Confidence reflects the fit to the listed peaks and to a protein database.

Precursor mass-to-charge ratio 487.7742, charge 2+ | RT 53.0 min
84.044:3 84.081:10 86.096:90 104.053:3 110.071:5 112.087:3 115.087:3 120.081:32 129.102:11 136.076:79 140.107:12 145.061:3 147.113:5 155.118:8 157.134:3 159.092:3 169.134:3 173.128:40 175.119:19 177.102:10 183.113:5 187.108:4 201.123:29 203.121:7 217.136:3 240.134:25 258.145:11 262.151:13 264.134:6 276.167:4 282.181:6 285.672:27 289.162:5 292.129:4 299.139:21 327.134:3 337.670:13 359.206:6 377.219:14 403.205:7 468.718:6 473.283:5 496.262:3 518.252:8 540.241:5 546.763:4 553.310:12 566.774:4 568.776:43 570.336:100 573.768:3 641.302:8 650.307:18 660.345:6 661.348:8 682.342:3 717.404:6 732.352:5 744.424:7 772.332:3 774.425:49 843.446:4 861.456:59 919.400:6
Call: ISGFPK[Propionyl]NR
Probability: 85%
Other contenders: another sequence or form (confidence 15%)
Modified residues: propionylation on K6
Chemical formula: C44H71N13O12
Calculated monoisotopic mass: 973.5345 Da
Error: -0.7 ppm
Share of listed intensity explained: 58%
Precursor neutral mass: 973.534 Da
Stretches of unproven order: none
Fragment ions: y4 = 570.34; immonium L/I = 86.10; y7 = 861.46; y6 = 774.43; a2 = 173.13; immonium F = 120.08; b2 = 201.12; y4++ = 285.67; b3-H2O = 240.13; y1 = 175.12; y4-NH3 = 553.31; b3 = 258.15; y5 = 717.40; internal PK[Propionyl] = 282.18; y5++ = 359.21; b2-H2O = 183.11; y3 = 473.28; y2 = 289.16; internal SGF = 292.13; y7-H2O = 843.45; immonium R-NH3 = 112.09; internal SG = 145.06

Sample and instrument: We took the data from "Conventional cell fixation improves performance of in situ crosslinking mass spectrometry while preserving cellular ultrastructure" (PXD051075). The study's record names Escherichia coli and Homo sapiens. Experimental condition: strain: A549; material: cells; treatment: 4% formaldehyde fixation; dose: 1 mM labeling reagent; time: 30 min labeling; medium: Ham's F-12K with 10% FBS. Digestion protease: trypsin. The spectra come from Orbitrap Eclipse, and fragmentation was by HCD.